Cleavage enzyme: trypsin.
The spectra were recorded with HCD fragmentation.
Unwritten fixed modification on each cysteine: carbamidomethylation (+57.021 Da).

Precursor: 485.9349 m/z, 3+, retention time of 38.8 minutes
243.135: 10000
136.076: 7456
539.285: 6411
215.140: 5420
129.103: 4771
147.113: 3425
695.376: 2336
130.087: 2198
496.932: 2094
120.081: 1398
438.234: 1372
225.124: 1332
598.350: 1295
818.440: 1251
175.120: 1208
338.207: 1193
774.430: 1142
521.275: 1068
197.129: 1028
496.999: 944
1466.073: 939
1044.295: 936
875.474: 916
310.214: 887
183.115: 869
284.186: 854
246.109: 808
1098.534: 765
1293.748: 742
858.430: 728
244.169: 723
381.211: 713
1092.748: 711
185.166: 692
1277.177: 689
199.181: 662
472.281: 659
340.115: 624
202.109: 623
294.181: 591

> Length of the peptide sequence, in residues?
It contains 13 residues.

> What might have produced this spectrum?
KIQVEYGVTGSFK
ID confidence: 99%

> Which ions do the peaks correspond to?
  136.076 Y immonium
  539.285 y5
  129.103 y1-H2O
  147.113 y1
  695.376 y7
  130.087 y1-NH3
  120.081 F immonium
  438.234 y4
  598.350 b5
  818.440 b7
  521.275 y5-H2O
  246.109 internal TGS
  858.430 y8
  381.211 y3
  294.181 y2